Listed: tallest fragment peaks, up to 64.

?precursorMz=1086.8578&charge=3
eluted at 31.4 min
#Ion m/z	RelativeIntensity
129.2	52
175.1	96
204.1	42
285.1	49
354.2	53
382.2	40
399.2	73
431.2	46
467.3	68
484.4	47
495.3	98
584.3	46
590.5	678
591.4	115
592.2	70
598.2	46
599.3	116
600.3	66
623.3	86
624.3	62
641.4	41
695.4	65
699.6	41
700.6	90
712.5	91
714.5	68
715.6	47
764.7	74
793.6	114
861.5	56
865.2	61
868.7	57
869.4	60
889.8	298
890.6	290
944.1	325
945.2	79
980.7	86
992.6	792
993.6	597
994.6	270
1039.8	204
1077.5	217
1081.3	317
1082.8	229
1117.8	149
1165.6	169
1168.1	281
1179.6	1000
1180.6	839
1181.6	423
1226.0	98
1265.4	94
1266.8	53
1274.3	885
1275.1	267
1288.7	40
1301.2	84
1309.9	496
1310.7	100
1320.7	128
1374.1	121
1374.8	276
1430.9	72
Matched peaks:
175.1	y1 +R
623.3	y5
1320.7	y12
944.1	y17(2+)
1117.8	y20(2+) +PLH
1168.1	y21(2+) +T
1226.0	y22(2+) +D
1274.3	y23(2+) +P
1309.9	y24(2+) +A
1374.1	y25(2+) +E
992.6	y27(3+) +NL
285.1	b4
641.4	b7 +NLE
712.5	b8 +A
495.3	b6-17
695.4	b8-17
484.4	a6
1081.3	p-18(3+)
What it could be:
#1 GGGLNLEAPDTPLHPTRPDSVSSSYSSHSHR: 90%
PTMs: none
Explained intensity: 34%
Cleavages seen: 11 of 30
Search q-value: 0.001
Protein: Protein transport protein Sec16A (Sec16a, E9QAT4)
Residues: 523-553
Observed mass: 3257.552 Da
Order not fixed by the main ion series: G1-L4, N5-L6, P12-H14, P15-D19, S20-S26, S27-H30

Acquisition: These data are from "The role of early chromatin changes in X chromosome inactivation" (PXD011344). Source organism: Mus musculus. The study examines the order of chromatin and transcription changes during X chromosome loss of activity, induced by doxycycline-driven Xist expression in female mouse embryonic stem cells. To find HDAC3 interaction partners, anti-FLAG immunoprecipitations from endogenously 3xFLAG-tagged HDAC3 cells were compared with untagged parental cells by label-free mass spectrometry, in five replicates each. Sample details: strain: TX1072 female embryonic stem cell line or derived clone; material: embryonic stem cell nuclear extract; extract: anti-FLAG immunoprecipitation, on-bead digest. The proteins underwent trypsin digestion. Data were collected with HCD fragmentation on Orbitrap Fusion. Low-resolution MS/MS; allow 0.5 m/z on fragment masses.